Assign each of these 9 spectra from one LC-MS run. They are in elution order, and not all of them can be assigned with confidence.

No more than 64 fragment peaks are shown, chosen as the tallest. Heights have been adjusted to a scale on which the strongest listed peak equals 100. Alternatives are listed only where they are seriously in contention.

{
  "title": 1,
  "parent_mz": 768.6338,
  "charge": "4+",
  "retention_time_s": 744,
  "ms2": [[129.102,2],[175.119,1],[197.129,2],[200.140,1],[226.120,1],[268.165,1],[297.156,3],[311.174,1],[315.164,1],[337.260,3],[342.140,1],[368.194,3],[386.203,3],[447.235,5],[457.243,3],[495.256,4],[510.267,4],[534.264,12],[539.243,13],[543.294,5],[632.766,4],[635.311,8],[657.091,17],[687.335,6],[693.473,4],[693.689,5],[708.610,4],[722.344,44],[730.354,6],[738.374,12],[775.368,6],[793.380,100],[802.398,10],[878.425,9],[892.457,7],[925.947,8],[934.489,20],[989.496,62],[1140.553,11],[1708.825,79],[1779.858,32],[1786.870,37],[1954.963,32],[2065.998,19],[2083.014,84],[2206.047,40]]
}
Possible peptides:
#1 AKPGPTADPVQTEQQHTPAQPVASTSGSQR - probable, 90%
Modified residues: none
Mass error: -0.2 ppm
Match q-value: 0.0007
Order taken from the database: A1-K2, P3-D8, P9-V10, Q11-E13, Q14-T17, P18-A19, G27-Q29
Explained peaks:
y1 175.12
int. PV 197.13
b2 200.14
int. QP 226.12
int. PVA 268.17
int. PAQ 297.16
y4 447.24
y10^2 495.26
y5 534.26
int. PGPTAD 539.24
y6 635.31
y7 722.34
b8 738.37
y8-H2O 775.37
y8 793.38
y9 892.46
b10 934.49
y10 989.50
y17 1779.86
b17 1786.87
b19 1954.96
b20-NH3 2066.00
b20 2083.01

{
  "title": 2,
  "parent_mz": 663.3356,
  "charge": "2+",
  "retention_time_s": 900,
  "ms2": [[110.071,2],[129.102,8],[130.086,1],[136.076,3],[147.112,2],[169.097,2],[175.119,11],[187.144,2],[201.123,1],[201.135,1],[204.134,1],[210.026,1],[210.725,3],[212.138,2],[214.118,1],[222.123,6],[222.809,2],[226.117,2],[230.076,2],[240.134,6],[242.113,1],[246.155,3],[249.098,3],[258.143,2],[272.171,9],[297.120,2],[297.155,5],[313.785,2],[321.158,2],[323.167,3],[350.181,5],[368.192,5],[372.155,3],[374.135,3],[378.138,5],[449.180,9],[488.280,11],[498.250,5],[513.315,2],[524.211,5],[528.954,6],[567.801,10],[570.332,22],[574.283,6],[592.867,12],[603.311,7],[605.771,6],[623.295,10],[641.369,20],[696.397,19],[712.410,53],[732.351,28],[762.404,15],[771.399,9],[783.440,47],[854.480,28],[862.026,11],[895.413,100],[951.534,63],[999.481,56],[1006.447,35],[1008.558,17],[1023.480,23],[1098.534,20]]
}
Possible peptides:
#1 GGDSGPAAAAGAGIPR with an M+1 precursor - confident, 99%
Modified residues: none
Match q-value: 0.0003
Order taken from the database: G1-D3, A12-I14
Explained peaks:
y1 175.12
int. AAA 214.12
int. GPA 226.12
b3 230.08
int. PAA 240.13
int. SGP 242.11
y2 272.17
int. GPAA 297.16
b5 374.14
y5 513.32
b7-H2O 524.21
y6 570.33
y7 641.37
y8 712.41
y9 783.44
y10 854.48
y11 951.53
y12 1008.56

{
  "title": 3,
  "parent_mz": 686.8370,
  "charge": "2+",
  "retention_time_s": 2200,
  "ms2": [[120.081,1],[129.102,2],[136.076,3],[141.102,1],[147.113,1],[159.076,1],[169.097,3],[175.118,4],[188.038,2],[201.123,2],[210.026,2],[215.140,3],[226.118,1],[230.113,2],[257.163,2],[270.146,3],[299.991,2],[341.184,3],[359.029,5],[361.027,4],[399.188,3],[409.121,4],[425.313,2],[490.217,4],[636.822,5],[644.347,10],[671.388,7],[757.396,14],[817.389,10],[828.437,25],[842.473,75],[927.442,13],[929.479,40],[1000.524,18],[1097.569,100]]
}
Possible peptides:
#1 GM[Oxidation]APATAAPFN[Ammonia-loss]GLR - unlikely, 35%
Explained peaks:
immonium F 120.08
int. AP-CO 141.10
int. AP 169.10
y1 175.12
int. PAT 270.15
int. APAT 341.18
y7 757.40
y8 828.44
y9 929.48
y10 1000.52
y11 1097.57

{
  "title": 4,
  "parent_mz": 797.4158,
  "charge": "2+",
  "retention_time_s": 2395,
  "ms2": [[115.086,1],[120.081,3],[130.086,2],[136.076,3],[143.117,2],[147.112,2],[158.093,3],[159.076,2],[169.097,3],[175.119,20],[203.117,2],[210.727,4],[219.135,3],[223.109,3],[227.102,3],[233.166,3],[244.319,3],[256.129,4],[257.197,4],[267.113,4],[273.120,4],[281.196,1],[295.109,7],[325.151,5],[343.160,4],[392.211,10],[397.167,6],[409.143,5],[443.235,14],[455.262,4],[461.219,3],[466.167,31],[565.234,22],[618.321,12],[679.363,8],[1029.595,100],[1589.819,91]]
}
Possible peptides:
#1 [Formyl]-DQHGVPLINTVTGSK - unlikely, 35%
Explained peaks:
y1-NH3 130.09
y1 147.11
int. TG 159.08
y4 392.21
b3 409.14
b4 466.17
b5 565.23
y10 1029.60

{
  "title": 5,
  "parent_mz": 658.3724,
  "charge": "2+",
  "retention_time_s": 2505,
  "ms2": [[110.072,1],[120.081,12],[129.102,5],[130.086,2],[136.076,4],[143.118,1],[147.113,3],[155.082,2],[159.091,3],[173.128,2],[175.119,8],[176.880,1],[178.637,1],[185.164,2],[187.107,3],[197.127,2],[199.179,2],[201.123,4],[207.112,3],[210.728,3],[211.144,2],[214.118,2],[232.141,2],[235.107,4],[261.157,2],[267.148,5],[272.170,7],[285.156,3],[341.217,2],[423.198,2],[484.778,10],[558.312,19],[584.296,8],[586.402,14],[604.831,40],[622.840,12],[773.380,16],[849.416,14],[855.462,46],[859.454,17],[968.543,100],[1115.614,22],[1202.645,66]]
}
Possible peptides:
#1 ISFID[Dehydrated]GDKGILR - possible, 45%
#2 ISFIDGD[Dehydrated]KGILR - possible, 45%
Same sequence; the site is what is uncertain.
Explained peaks, taking the likeliest candidate:
immonium F 120.08
a2 173.13
y1 175.12
b2 201.12
int. SF-CO 207.11
int. SF 235.11
int. FI 261.16
y9^2 484.78
y10^2 558.31
y5 586.40
y8 855.46
y9 968.54
y10 1115.61
y11 1202.65

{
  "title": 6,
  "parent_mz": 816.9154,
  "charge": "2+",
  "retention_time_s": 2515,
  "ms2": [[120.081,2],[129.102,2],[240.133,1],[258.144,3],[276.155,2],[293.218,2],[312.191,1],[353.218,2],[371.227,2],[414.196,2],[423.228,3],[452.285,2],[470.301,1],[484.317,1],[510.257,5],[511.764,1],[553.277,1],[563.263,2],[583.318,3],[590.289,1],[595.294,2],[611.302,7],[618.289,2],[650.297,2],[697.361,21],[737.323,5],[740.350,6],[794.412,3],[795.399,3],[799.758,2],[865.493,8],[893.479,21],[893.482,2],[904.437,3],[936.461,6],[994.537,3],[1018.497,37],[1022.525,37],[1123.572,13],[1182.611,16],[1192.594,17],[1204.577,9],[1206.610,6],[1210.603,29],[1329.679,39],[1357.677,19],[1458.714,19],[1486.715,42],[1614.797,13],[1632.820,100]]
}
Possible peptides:
#1 [Formyl]-IAVDRNPVETSFEK - probable, 85%
Modified residues: formylation on the N-terminus
Mass error: +0.5 ppm
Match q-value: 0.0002
Order taken from the database: I1-V3
Explained peaks:
immonium F 120.08
y1-H2O 129.10
y2-H2O 258.14
y2 276.16
b3 312.19
y4 510.26
b9^2 511.76
b5 583.32
y10-NH3^2 595.29
y5 611.30
b6 697.36
y6 740.35
b7 794.41
a8 865.49
b8 893.48
y8 936.46
b9 1022.53
b10 1123.57
a11 1182.61
b11-H2O 1192.59
y10 1206.61
b11 1210.60
a12 1329.68
b12 1357.68
a13 1458.71
b13 1486.72
precursor 1632.82

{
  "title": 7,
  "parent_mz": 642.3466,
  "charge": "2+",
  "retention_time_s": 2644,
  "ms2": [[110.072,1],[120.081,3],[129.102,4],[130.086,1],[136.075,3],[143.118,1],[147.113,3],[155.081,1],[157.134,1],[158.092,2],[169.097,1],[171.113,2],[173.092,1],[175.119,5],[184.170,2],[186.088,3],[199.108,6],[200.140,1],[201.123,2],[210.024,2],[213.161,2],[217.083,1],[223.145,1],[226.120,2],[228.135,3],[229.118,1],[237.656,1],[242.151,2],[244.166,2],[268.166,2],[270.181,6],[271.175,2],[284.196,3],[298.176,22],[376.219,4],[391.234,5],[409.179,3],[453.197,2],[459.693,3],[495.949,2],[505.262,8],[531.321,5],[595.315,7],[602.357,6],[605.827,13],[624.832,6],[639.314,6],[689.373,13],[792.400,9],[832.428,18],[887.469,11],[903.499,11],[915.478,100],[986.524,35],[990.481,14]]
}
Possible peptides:
#1 [Formyl]-AVVAPEAIESAAK - probable, 90%
Modified residues: formylation on the N-terminus
Mass error: +1.4 ppm
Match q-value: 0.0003
Order taken from the database: A1-V2, P5-E6, A7-I8, S10-A12
Explained peaks:
y1-H2O 129.10
y1-NH3 130.09
y1 147.11
int. AP 169.10
a2 171.11
b2 199.11
y2-H2O 200.14
y2-NH3 201.12
int. ES 217.08
int. VAP 268.17
a3 270.18
y3-H2O 271.18
b3 298.18
y4 376.22
y5 505.26
b6 595.32
y9 915.48
y10 986.52

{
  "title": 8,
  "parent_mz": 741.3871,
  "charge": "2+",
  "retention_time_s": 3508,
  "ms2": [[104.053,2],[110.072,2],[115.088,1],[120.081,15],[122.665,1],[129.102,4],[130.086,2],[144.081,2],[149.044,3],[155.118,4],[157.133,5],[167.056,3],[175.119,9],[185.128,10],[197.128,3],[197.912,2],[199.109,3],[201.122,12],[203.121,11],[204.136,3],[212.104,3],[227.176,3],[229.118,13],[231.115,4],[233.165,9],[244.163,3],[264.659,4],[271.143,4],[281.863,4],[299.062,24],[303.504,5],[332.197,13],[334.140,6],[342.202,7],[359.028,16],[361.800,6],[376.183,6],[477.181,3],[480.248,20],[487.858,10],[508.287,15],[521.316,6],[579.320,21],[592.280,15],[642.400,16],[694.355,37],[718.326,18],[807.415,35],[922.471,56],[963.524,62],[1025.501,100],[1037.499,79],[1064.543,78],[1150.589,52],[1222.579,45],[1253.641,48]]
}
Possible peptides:
#1 IAFLDGNTAVM[Dioxidation]LGK - probable, 90%
Modified residues: dioxidation on M11
Mass error: +0.1 ppm
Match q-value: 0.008
Order taken from the database: I1-A2, G6-A9, M11-L12, G13-K14
Explained peaks:
immonium M 104.05
immonium F 120.08
y1-H2O 129.10
y1-NH3 130.09
a2 157.13
b2 185.13
y2 204.14
b3 332.20
y4 480.25
y5 579.32
y9 922.47
y10 1037.50
y11 1150.59

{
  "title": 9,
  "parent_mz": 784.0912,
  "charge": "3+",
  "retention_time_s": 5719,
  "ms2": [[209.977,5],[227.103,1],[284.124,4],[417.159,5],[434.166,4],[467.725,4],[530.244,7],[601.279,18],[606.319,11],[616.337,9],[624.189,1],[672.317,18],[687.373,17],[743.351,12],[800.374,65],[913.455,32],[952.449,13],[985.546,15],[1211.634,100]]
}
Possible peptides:
#1 [Formyl]-WAMLAAAGILIPEGLQANGANIK - probable, 90%
Modified residues: formylation on the N-terminus
Mass error: +0.1 ppm
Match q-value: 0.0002
Order taken from the database: W1-M3, P12-E13, G14-Q16, N18-K23
Explained peaks:
int. PE 227.10
int. PEG 284.12
b3 417.16
b4 530.24
b5 601.28
y12^2 606.32
y6 616.34
b6 672.32
y7 687.37
b7 743.35
b8 800.37
b9 913.46
y10 985.55
y12 1211.63

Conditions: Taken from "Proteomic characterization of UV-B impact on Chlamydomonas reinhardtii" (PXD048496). Sample species: Chlamydomonas reinhardtii. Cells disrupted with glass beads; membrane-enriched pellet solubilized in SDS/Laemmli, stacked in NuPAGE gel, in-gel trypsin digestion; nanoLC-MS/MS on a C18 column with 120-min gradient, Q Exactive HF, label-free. Conditions of this sample: material: cells, membrane-enriched pellet; treatment: UV-B; time: 16 h; medium: High Salt Medium. The proteins were cleaved with trypsin. Instrument: Q Exactive HF.